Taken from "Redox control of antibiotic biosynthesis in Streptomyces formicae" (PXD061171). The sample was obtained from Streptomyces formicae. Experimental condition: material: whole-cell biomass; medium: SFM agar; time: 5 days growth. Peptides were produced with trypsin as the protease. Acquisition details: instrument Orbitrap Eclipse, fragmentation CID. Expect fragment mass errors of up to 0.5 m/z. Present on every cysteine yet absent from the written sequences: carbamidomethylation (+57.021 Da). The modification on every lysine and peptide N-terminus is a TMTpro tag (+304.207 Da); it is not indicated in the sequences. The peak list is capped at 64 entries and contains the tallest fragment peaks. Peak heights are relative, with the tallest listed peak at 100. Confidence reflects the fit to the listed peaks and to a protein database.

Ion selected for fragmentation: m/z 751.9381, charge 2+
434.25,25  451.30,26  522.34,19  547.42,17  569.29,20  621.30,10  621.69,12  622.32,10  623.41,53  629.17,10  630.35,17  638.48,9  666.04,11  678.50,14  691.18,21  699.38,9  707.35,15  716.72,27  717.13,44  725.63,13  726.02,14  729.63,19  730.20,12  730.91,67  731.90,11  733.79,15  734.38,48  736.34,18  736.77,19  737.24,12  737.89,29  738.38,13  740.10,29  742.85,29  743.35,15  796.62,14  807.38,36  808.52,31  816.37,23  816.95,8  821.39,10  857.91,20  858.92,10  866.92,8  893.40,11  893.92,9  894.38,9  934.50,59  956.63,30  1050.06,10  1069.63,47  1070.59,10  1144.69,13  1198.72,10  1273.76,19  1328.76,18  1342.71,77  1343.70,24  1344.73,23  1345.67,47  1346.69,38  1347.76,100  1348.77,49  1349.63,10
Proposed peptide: ELCGGLPLALR
Confidence in the match: tentative, 50%
Lower-ranked matches: ELCGGLPLAIR (tentative, 50%)
Observed mass: 1501.862 Da
Fragment assignments, taking the likeliest candidate: 569.29: y5, 796.62: y8, 956.63: y9, 1069.63: y10, 434.25: b1, 547.42: b2, 707.35: b3, 821.39: b5, 934.50: b6, 1144.69: b8, 1328.76: b10, 736.34: a4, 742.85: prec-H2O²⁺, 1070.59: y10+i